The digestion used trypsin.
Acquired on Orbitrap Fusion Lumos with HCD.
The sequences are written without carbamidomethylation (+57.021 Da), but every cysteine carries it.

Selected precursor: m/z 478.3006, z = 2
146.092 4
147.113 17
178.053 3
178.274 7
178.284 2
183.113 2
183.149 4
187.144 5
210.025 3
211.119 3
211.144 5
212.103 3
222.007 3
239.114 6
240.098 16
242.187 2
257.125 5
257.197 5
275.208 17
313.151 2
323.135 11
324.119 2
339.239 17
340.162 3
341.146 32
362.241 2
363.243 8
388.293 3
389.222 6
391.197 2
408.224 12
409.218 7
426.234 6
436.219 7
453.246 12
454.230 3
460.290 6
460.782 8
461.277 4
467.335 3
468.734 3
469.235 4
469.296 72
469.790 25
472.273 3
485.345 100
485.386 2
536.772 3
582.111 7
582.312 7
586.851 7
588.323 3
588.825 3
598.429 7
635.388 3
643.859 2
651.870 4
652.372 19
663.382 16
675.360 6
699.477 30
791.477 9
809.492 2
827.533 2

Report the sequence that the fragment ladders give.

The neutral mass calculated from the precursor m/z 478.3006 and charge 2+ is 954.587 Da.

Start at 19.018 (water plus a proton) and follow the y series from the C-terminus:
y1 147.113: +128.095 = K
y2 275.208: +128.095 = K
y3 388.293: +113.085 = L/I
y4 485.345: +97.052 = P
y5 598.429: +113.084 = L/I
y6 699.477: +101.048 = T
y7 827.533: +128.056 = Q
Delta mass, final y ion to intact peptide (MH+): 128.06 = Q

Stepping through the b ions from the N-terminus, beginning from a proton (1.007):
b2 257.125: +256.118 = possibly Q + Q
b 809.492: +552.367 = an unread stretch
Whole peptide (MH+, less water) minus the last b ion: 128.09 = K

QQTIPLKK is the matched peptide, and its calculated mass is 954.586 Da. The steps do not tell L from I, so the letters chosen there are not shown by the ladders.

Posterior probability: 99%
Fragment matches: y1 +K (147.113); y2 +K (275.208); y3 +L (388.293); y4 +P (485.345); y5 +I (598.429); y6 +T (699.477); y7 +Q (827.533); b2 +QQ (257.125); b7 (809.492); y2-H2O (257.197); y4-H2O (467.335); b2-H2O (239.114); b2-NH3 (240.098); b3-H2O (340.162); b3-NH3 (341.146); b4-H2O (453.246); b4-NH3 (454.230); b6-H2O (663.382); b7-H2O (791.477); parent-H2O 2+ (469.296); parent-NH3 2+ (469.790); int(IP-CO) (183.149); int(IP) (211.144); int(LK) (242.187); int(PLK) (339.239)